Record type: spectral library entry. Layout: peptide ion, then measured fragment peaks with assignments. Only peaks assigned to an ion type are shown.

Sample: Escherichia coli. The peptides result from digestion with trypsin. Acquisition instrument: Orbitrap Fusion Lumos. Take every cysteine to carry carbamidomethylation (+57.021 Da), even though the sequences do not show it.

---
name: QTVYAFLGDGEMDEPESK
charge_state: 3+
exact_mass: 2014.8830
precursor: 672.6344
peak_mz: [187.071,227.103,234.145,286.140,311.171,343.161,460.241,475.219,545.272,546.255,563.282,571.272,589.282,692.340,704.310,710.350,835.351,964.394,1021.415,1136.441,1193.460]
h: [14,11,34,11,10,20,100,14,18,14,14,22,27,32,60,26,64,10,21,10,25]
ann: ["internal GE","internal EP","y2","y5-H2O^2+","b3-H2O","internal LGDG","y4","b4-NH3","b5-H2O","b5-NH3","b5","y5-H2O","y5","b6-H2O","y6","b6","y7","y8","y9","y10","y11"]
Certainty: high

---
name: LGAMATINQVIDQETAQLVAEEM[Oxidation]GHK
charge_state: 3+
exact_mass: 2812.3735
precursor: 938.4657
peak_mz: [171.113,242.150,243.109,244.093,260.106,313.187,331.144,342.178,356.193,455.262,488.229,527.265,617.271,640.348,682.315,746.314,753.352,817.351,852.421,900.463,916.419,965.505,999.528,1029.504,1093.563,1140.537,1157.563,1164.600,1228.600,1265.648,1329.645,1458.690,1637.775,1701.772,1750.857,1814.854]
h: [40,71,45,18,16,17,24,37,16,18,21,38,25,22,14,32,45,100,47,13,70,37,22,46,17,15,26,18,22,17,23,13,13,22,13,12]
ann: ["b2","b3","internal NQ","internal DQ","internal GAM","internal AQL","internal GAMA","internal NQV","internal INQ","internal INQV","y4","b6-H2O","y5","b7-H2O","y6-CH4SO","y6","y7-CH4SO","y7","y8-CH4SO","b9","y8","y9-CH4SO","b10","y9","y10-CH4SO","y10-NH3","y10","y11-CH4SO","y11","y12-CH4SO","y12","y13","y15-CH4SO","y15","y16-CH4SO","y16"]
Certainty: high